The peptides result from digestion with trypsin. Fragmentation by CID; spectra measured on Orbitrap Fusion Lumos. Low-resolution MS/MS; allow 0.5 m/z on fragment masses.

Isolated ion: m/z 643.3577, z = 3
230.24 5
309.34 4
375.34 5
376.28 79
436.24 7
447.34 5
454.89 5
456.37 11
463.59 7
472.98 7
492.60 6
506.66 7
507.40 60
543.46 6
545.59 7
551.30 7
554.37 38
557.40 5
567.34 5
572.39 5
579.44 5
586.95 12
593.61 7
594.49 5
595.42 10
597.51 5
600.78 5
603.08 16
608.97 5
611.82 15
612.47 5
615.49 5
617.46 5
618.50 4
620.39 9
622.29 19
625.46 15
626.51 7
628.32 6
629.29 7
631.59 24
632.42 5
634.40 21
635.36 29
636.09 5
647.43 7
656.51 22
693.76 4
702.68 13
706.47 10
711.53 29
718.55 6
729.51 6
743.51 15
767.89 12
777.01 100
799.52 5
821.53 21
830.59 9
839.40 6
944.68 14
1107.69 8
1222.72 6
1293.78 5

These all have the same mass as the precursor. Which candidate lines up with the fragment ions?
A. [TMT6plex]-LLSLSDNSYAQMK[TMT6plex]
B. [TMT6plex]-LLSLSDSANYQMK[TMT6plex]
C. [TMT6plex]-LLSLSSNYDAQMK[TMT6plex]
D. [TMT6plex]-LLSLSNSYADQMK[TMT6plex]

Candidate C, [TMT6plex]-LLSLSSNYDAQMK[TMT6plex].

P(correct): 0.99
Fragment annotation: {"376.28": "y1+", "456.37": "b2+", "472.98": "b7++", "507.40": "y2+", "543.46": "b3+", "554.37": "b8++", "603.08": "b9-H2O++", "611.82": "b9++", "617.46": "y3-H2O+", "635.36": "y3+", "647.43": "b10++", "656.51": "b4+", "702.68": "b11-H2O++", "706.47": "y4+", "711.53": "b11++", "743.51": "b5+", "767.89": "b12-H2O++", "777.01": "b12++", "821.53": "y5+", "830.59": "b6+", "944.68": "b7+", "1107.69": "b8+", "1222.72": "b9+", "1293.78": "b10+"}